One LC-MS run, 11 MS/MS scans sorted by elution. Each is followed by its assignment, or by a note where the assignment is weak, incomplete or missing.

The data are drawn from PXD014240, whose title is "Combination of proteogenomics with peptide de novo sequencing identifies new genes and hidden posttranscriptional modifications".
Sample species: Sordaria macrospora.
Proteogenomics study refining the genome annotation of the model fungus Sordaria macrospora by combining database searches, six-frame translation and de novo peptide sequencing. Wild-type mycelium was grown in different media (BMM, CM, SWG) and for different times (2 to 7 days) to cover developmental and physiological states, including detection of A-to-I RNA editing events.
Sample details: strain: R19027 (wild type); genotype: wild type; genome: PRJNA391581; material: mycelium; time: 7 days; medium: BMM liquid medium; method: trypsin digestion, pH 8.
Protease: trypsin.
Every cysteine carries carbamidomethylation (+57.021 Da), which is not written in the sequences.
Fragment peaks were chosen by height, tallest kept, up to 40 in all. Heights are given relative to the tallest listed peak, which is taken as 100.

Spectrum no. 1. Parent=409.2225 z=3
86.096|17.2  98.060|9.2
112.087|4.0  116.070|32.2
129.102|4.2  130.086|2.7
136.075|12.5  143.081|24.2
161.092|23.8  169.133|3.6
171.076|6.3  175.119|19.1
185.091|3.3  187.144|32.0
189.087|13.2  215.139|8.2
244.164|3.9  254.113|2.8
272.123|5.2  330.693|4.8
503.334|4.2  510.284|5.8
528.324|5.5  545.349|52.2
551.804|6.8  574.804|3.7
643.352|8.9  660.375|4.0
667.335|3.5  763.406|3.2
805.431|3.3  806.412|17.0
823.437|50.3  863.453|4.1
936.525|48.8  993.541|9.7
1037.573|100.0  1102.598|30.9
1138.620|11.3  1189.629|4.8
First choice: STTLYDTLRR
Posterior probability: 0.99
Molecular formula: C52H88N16O18; Explained intensity: 74%; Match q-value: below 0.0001; Species: Sordaria macrospora
Assigned peaks: 175.119 = y(1) | 545.349 = y(4) | 660.375 = y(5) | 330.693 = y(5)++ | 823.437 = y(6) | 936.525 = y(7) | 1037.573 = y(8) | 1138.620 = y(9) | 189.087 = b(2) | 528.324 = y(4)-NH3 | 643.352 = y(5)-NH3 | 805.431 = y(6)-H2O | 806.412 = y(6)-NH3 | 510.284 = y(8)-H2O++ | 171.076 = b(2)-H2O | 272.123 = b(3)-H2O | 161.092 = a(2) | 187.144 = int. TL-CO | 215.139 = int. TL | 86.096 = imm L/I | 112.087 = imm R-NH3 | 136.075 = imm Y

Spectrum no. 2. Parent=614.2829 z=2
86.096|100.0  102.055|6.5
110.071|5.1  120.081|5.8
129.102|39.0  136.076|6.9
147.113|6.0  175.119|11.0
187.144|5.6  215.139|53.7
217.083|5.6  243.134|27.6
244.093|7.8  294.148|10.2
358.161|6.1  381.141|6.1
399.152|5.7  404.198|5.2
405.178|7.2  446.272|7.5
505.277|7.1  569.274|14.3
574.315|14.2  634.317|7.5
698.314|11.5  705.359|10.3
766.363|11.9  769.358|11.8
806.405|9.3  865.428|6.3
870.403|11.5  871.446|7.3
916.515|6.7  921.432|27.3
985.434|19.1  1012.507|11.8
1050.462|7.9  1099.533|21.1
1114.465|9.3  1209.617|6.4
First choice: IEDTAEFQM(ox)K
Posterior probability: 0.99
Molecular formula: C52H82N12O20S; Explained intensity: 73%; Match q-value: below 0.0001; Species: Sordaria macrospora
Assigned peaks: 147.113 = y(1) | 294.148 = y(2) | 569.274 = y(4) | 698.314 = y(5) | 769.358 = y(6) | 870.403 = y(7) | 985.434 = y(8) | 1114.465 = y(9) | 243.134 = b(2) | 358.161 = b(3) | 129.102 = y(1)-H2O | 404.198 = y(3)-H2O | 405.178 = y(3)-NH3 | 505.277 = y(4)-CH4SO | 634.317 = y(5)-CH4SO | 705.359 = y(6)-CH4SO | 806.405 = y(7)-CH4SO | 921.432 = y(8)-CH4SO | 215.139 = a(2) | 217.083 = int. DT | 86.096 = imm L/I | 102.055 = imm E | 120.081 = imm F

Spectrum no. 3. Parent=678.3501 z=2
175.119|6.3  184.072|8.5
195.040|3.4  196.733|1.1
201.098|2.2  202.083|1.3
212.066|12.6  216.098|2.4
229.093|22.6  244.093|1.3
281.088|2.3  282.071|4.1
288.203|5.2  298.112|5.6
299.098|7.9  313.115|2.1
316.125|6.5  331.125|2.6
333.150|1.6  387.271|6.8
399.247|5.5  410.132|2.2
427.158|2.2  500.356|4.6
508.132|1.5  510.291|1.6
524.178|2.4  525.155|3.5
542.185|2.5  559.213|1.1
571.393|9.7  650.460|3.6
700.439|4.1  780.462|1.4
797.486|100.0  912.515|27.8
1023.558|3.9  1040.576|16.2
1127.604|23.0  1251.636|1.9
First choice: NNSQDPEALVIR
Posterior probability: 0.99
Molecular formula: C56H94N18O21; Explained intensity: 92%; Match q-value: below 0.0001; Species: Sordaria macrospora
Assigned peaks: 175.119 = y(1) | 288.203 = y(2) | 387.271 = y(3) | 500.356 = y(4) | 571.393 = y(5) | 700.439 = y(6) | 797.486 = y(7) | 399.247 = y(7)++ | 912.515 = y(8) | 1040.576 = y(9) | 1127.604 = y(10) | 229.093 = b(2) | 316.125 = b(3) | 559.213 = b(5) | 780.462 = y(7)-NH3 | 1023.558 = y(9)-NH3 | 212.066 = b(2)-NH3 | 298.112 = b(3)-H2O | 299.098 = b(3)-NH3 | 427.158 = b(4)-NH3 | 542.185 = b(5)-NH3 | 201.098 = a(2) | 184.072 = int. NS-H2O | 202.083 = int. NS | 216.098 = int. SQ | 244.093 = int. QD | 313.115 = int. SQD-H2O | 331.125 = int. SQD | 510.291 = int. PEALV

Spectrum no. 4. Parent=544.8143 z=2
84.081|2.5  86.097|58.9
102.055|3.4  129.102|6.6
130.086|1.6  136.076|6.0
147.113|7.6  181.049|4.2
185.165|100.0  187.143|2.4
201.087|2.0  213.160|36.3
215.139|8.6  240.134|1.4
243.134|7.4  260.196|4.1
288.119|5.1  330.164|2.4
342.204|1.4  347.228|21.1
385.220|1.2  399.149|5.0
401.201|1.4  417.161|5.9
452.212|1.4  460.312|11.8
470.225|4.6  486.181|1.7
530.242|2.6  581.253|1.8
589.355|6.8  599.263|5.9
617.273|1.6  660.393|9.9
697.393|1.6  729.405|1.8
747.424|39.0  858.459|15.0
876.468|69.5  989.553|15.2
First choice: VLESAEISLK
Posterior probability: 0.99
Molecular formula: C48H85N11O17; Explained intensity: 91%; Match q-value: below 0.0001; Species: Sordaria macrospora
Assigned peaks: 147.113 = y(1) | 260.196 = y(2) | 347.228 = y(3) | 460.312 = y(4) | 589.355 = y(5) | 660.393 = y(6) | 747.424 = y(7) | 876.468 = y(8) | 989.553 = y(9) | 213.160 = b(2) | 342.204 = b(3) | 129.102 = y(1)-H2O | 130.086 = y(1)-NH3 | 858.459 = y(8)-H2O | 185.165 = a(2) | 201.087 = int. AE | 215.139 = int. LE-CO | 243.134 = int. LE | 288.119 = int. ESA | 330.164 = int. LES | 401.201 = int. LESA | 417.161 = int. ESAE | 84.081 = imm K-NH3 | 86.097 = imm L/I | 102.055 = imm E

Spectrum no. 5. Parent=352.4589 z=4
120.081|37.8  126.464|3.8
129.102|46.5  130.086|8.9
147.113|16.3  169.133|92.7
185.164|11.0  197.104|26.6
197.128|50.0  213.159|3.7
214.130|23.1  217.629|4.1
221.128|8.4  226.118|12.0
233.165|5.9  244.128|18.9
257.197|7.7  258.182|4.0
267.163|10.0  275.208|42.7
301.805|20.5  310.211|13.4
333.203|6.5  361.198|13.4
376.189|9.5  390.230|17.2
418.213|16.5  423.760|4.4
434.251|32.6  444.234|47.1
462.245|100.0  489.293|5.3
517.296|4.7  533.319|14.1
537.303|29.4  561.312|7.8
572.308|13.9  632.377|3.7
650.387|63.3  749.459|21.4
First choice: GRFTVPVLFDKK
Posterior probability: 0.99
Molecular formula: C67H107N17O16; Explained intensity: 90%; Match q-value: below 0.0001; Species: Sordaria macrospora
Assigned peaks: 147.113 = y(1) | 275.208 = y(2) | 390.230 = y(3) | 537.303 = y(4) | 650.387 = y(5) | 749.459 = y(6) | 423.760 = y(7)++ | 214.130 = b(2) | 361.198 = b(3) | 462.245 = b(4) | 561.312 = b(5) | 129.102 = y(1)-H2O | 130.086 = y(1)-NH3 | 257.197 = y(2)-H2O | 258.182 = y(2)-NH3 | 632.377 = y(5)-H2O | 197.104 = b(2)-NH3 | 444.234 = b(4)-H2O | 333.203 = a(3) | 434.251 = a(4) | 533.319 = a(5) | 169.133 = int. VP-CO | 185.164 = int. VL-CO | 197.128 = int. VP | 213.159 = int. VL | 244.128 = int. DK | 310.211 = int. PVL | 376.189 = int. LFD | 572.308 = int. PVLFD | 120.081 = imm F

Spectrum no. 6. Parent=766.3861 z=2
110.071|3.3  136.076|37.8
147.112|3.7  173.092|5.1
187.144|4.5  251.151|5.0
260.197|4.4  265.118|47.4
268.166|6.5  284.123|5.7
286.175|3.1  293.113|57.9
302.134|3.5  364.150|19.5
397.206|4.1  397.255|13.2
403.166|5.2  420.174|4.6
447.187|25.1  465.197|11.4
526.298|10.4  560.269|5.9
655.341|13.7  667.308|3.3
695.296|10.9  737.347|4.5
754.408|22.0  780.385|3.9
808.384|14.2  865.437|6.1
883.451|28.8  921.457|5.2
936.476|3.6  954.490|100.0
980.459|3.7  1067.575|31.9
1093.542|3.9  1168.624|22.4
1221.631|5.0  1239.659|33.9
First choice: YEATIAEVEEHLK
Posterior probability: 0.99
Molecular formula: C68H106N16O24; Explained intensity: 88%; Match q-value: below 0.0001; Species: Sordaria macrospora
Assigned peaks: 147.112 = y(1) | 260.197 = y(2) | 397.255 = y(3) | 526.298 = y(4) | 655.341 = y(5) | 754.408 = y(6) | 883.451 = y(7) | 954.490 = y(8) | 1067.575 = y(9) | 1168.624 = y(10) | 1239.659 = y(11) | 293.113 = b(2) | 364.150 = b(3) | 465.197 = b(4) | 865.437 = y(7)-H2O | 936.476 = y(8)-H2O | 447.187 = b(4)-H2O | 560.269 = b(5)-H2O | 265.118 = a(2) | 173.092 = int. AT | 251.151 = int. HL | 268.166 = int. ATI-H2O | 284.123 = int. EAT-H2O | 286.175 = int. ATI | 302.134 = int. EAT | 110.071 = imm H | 136.076 = imm Y

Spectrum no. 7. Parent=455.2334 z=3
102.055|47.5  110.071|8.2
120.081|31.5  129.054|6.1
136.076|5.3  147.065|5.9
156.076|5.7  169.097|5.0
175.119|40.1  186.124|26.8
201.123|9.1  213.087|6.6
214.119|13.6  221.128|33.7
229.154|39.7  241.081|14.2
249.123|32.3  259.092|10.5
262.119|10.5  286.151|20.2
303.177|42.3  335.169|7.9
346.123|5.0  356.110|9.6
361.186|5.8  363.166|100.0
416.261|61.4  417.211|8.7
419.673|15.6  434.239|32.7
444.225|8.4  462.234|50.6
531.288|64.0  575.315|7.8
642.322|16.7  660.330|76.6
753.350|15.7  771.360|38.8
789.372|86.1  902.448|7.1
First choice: TFNVIEEDLQR
Posterior probability: 0.99
Molecular formula: C59H94N16O21; Explained intensity: 86%; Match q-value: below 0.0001; Species: Sordaria macrospora
Assigned peaks: 175.119 = y(1) | 303.177 = y(2) | 416.261 = y(3) | 531.288 = y(4) | 660.330 = y(5) | 789.372 = y(6) | 902.448 = y(7) | 249.123 = b(2) | 363.166 = b(3) | 462.234 = b(4) | 575.315 = b(5) | 286.151 = y(2)-NH3 | 642.322 = y(5)-H2O | 771.360 = y(6)-H2O | 444.225 = b(4)-H2O | 221.128 = a(2) | 335.169 = a(3) | 434.239 = a(4) | 186.124 = int. NV-CO | 214.119 = int. NV | 241.081 = int. EE-H2O | 259.092 = int. EE | 262.119 = int. FN | 361.186 = int. FNV | 102.055 = imm E | 120.081 = imm F

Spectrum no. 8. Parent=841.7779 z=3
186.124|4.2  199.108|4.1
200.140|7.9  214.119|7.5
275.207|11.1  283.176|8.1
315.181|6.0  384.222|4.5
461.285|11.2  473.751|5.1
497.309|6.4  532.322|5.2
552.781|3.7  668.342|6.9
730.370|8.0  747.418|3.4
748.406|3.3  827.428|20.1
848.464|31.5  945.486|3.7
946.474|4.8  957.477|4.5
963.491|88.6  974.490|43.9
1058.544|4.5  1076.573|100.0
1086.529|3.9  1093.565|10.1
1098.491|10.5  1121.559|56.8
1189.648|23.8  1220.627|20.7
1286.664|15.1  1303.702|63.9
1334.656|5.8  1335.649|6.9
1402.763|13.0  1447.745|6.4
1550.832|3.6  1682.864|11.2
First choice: TPGKLTNDFFVNLLDTNTAWKK
Posterior probability: 0.99
Molecular formula: C116H179N29O34; Explained intensity: 91%; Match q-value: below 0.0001; Species: Sordaria macrospora
Assigned peaks: 275.207 = y(2) | 461.285 = y(3) | 532.322 = y(4) | 747.418 = y(6) | 848.464 = y(7) | 963.491 = y(8) | 1076.573 = y(9) | 1189.648 = y(10) | 1303.702 = y(11) | 1402.763 = y(12) | 199.108 = b(2) | 384.222 = b(4) | 497.309 = b(5) | 827.428 = b(8) | 974.490 = b(9) | 1121.559 = b(10) | 1220.627 = b(11) | 1334.656 = b(12) | 1447.745 = b(13) | 945.486 = y(8)-H2O | 946.474 = y(8)-NH3 | 1058.544 = y(9)-H2O | 1286.664 = y(11)-NH3 | 957.477 = b(9)-NH3 | 552.781 = b(10)-NH3++ | 1093.565 = a(10) | 186.124 = int. GK | 214.119 = int. VN | 283.176 = int. PGK | 315.181 = int. WK | 1335.649 = b(12) M+1

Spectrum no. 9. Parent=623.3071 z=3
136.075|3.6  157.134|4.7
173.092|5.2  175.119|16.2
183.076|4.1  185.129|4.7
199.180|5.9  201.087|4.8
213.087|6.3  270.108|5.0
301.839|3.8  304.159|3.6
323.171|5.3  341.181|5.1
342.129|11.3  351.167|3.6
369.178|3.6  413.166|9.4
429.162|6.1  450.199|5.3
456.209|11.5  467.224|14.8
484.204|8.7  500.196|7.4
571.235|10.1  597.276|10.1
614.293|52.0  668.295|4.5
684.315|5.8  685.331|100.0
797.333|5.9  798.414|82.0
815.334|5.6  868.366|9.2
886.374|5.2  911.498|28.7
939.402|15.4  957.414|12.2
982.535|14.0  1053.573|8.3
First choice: EASVSPDEAAIIAFYER
Posterior probability: 0.99
Molecular formula: C83H126N20O29; Explained intensity: 88%; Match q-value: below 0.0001; Species: Sordaria macrospora
Assigned peaks: 175.119 = y(1) | 304.159 = y(2) | 467.224 = y(3) | 614.293 = y(4) | 685.331 = y(5) | 798.414 = y(6) | 911.498 = y(7) | 982.535 = y(8) | 1053.573 = y(9) | 201.087 = b(2) | 815.334 = b(8) | 886.374 = b(9) | 957.414 = b(10) | 450.199 = y(3)-NH3 | 183.076 = b(2)-H2O | 270.108 = b(3)-H2O | 369.178 = b(4)-H2O | 456.209 = b(5)-H2O | 797.333 = b(8)-H2O | 868.366 = b(9)-H2O | 939.402 = b(10)-H2O | 173.092 = a(2) | 157.134 = int. AI-CO | 185.129 = int. AI | 213.087 = int. PD | 342.129 = int. PDE | 413.166 = int. PDEA | 429.162 = int. SPDE | 484.204 = int. PDEAA | 136.075 = imm Y

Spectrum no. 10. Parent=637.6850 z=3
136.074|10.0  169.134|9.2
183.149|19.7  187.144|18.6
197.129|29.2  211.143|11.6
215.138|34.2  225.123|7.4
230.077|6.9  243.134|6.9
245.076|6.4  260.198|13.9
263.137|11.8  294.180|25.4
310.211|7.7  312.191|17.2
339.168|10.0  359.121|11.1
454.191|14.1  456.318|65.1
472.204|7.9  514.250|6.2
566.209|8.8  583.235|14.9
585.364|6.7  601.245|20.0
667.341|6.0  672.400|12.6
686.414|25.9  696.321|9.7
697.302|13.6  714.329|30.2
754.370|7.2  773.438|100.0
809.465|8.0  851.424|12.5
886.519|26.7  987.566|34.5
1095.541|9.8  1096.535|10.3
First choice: ELNDELPITLSTEPVIK
Posterior probability: 0.99
Molecular formula: C85H143N19O30; Explained intensity: 83%; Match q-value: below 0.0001; Species: Sordaria macrospora
Assigned peaks: 260.198 = y(2) | 456.318 = y(4) | 585.364 = y(5) | 686.414 = y(6) | 773.438 = y(7) | 886.519 = y(8) | 987.566 = y(9) | 243.134 = b(2) | 472.204 = b(4) | 601.245 = b(5) | 714.329 = b(6) | 225.123 = b(2)-H2O | 339.168 = b(3)-H2O | 454.191 = b(4)-H2O | 583.235 = b(5)-H2O | 696.321 = b(6)-H2O | 697.302 = b(6)-NH3 | 215.138 = a(2) | 169.134 = int. PV-CO | 183.149 = int. LP-CO | 197.129 = int. PV | 211.143 = int. LP | 230.077 = int. ND | 245.076 = int. DE | 294.180 = int. PIT-H2O | 310.211 = int. PVI | 312.191 = int. PIT | 359.121 = int. NDE

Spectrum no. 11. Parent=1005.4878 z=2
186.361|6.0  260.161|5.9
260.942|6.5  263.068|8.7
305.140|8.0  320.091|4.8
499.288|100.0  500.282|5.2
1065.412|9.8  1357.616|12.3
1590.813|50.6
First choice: DM(ox)GTPWTDLFAFLPPASK
Posterior probability: 0.60
Assigned peaks: 499.288 = y(5) | 263.068 = b(2) | 320.091 = b(3)